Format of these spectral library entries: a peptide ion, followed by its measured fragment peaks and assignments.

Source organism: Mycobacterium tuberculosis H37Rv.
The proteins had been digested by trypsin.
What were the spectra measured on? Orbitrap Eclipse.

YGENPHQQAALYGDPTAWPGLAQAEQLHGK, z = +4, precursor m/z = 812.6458
110.0710	105	Imm-H
120.0810	163	?
129.1019	101	y(1)-18
136.0757	704	Imm-Y
155.0816	133	int(PG)
159.0916	375	Imm-W
169.1338	94	?
171.1127	96	int(GL)
175.1191	140	?
181.0970	149	int(PT-18)
199.1080	105	int(PT)
204.1342	94	y(2)
221.0923	113	b(2)
226.1189	112	?
242.1505	99	int(QL)
244.0935	97	int(EN)
249.1596	86	?
252.1351	239	int(PTA-18)
268.1659	108	int(PGL)
270.1456	195	int(PTA)
303.1782	168	?
330.1916	393	?
336.1209	124	int(YGD)
339.2039	86	int(PGLA)
341.1935	190	y(3)
357.1778	131	?
428.2301	166	?
456.2281	106	int(PTAW)
513.2274	93	b(9)^2+
531.2897	101	?
548.7487	177	b(10)^2+
582.3391	87	y(5)
591.2904	81	?
624.8406	347	y(12)^2+
628.2781	101	?
633.3113	80	int(PHQQAA)
646.3218	146	?
711.3739	95	y(6)
717.8764	90	y(13)^2+
718.3795	138	y(13)^2+ 13C
782.4133	202	y(7)
790.3892	90	?
795.4016	135	y(15)-17^2+
826.3568	107	b(7)
842.4388	465	?
844.4507	91	?
852.4443	93	y(16)^2+
893.4561	150	y(8)-17
909.4808	97	?
910.4746	151	y(8)
933.4243	110	?
954.4115	118	b(8)
981.5126	250	y(9)
1025.4392	155	b(9)
1025.6234	130	?
1026.6154	133	?
1045.5448	179	?
1094.5989	87	y(10)
1096.4832	394	b(10)
1151.6085	112	y(11)
1167.6748	79	?
1168.6980	151	?
1209.5708	191	b(11)
1248.6707	999	y(12)
Match confidence: secure

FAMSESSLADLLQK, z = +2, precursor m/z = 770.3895
110.0710	117	?
115.0864	124	?
120.0809	999	Imm-F
127.0865	146	?
129.1021	240	y(1)-18
133.0645	239	?
136.0757	123	?
147.1128	176	y(1)
157.1326	139	?
169.0976	351	?
169.1337	168	?
175.1187	329	?
181.6642	171	?
185.1282	129	?
191.1181	624	a(2)
199.0721	113	?
199.1803	162	?
216.0983	181	?
219.1131	605	b(2)
226.1183	142	?
227.1756	121	?
256.1667	128	?
257.1613	156	y(2)-18
258.1450	197	y(2)-17
261.1269	171	?
275.1718	235	y(2)
282.1817	197	?
330.1916	473	?
388.2549	188	y(3)
400.2331	196	?
413.2408	157	int(LADL)
457.2544	171	?
486.3401	121	?
501.3418	321	y(4)
573.2996	177	?
587.3040	114	y(11)-17^2+
600.3408	132	?
609.3408	223	?
616.3644	187	y(5)
630.6154	116	?
687.4050	381	y(6)
705.3696	205	?
705.8679	292	?
723.4647	142	?
800.4745	122	?
837.4581	123	?
851.5041	116	?
871.5021	218	?
887.5235	310	y(8)
916.4617	128	?
952.4887	201	?
974.5515	483	y(9)
984.5930	262	?
1011.5847	610	?
1053.5170	283	?
1103.5839	125	y(10)
1155.6156	121	?
1166.6110	204	?
1190.6249	439	y(11)
1226.6580	175	?
1313.6383	138	?
1314.6768	118	?
1321.6378	126	?
1410.7260	229	?
Match confidence: secure